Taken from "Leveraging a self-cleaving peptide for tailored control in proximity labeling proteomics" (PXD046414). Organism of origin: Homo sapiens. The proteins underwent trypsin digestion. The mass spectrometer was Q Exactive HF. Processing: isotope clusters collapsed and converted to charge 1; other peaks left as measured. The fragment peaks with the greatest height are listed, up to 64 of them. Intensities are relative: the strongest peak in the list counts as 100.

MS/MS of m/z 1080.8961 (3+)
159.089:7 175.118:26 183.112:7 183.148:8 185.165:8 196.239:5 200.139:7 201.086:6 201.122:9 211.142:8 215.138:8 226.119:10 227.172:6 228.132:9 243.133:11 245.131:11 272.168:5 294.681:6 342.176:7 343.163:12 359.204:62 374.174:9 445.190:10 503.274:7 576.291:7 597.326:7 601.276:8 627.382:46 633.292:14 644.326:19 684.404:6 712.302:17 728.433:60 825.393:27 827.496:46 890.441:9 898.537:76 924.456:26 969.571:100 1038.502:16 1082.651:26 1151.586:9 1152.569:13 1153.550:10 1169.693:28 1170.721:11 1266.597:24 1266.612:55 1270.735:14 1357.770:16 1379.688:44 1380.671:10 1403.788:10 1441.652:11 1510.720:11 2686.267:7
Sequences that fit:
#1 LSDMHQIVNIDLMLEMSTSLAAVTPIIER	99%
Elemental formula: C140H238N36O45S3 | Precursor error: +1.9 ppm | Explained intensity: 72% | Backbone bonds with an ion: 19 of 28 | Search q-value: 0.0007 | From protein: Ufm1-specific protease 2 (UFSP2, Q9NUQ7) | Residues: 108-136 | Protein's organism: Homo sapiens
Assigned peaks: 175.118 -> y1, 627.382 -> y5, 728.433 -> y6, 827.496 -> y7, 898.537 -> y8, 969.571 -> y9, 1082.651 -> y10, 1169.693 -> y11, 1270.735 -> y12, 1357.770 -> y13, 201.122 -> b2, 712.302 -> b6, 825.393 -> b7, 924.456 -> b8, 1038.502 -> b9, 1151.586 -> b10, 576.291 -> b10++, 1266.612 -> b11, 1379.688 -> b12, 1510.720 -> b13, 183.112 -> b2-H2O, 183.148 -> int(PI-CO), 200.139 -> int(NI-CO), 211.142 -> int(PI), 215.138 -> int(LE-CO), 228.132 -> int(NI), 243.133 -> int(LE), 245.131 -> int(LM), 343.163 -> int(NID), 374.174 -> int(MLE)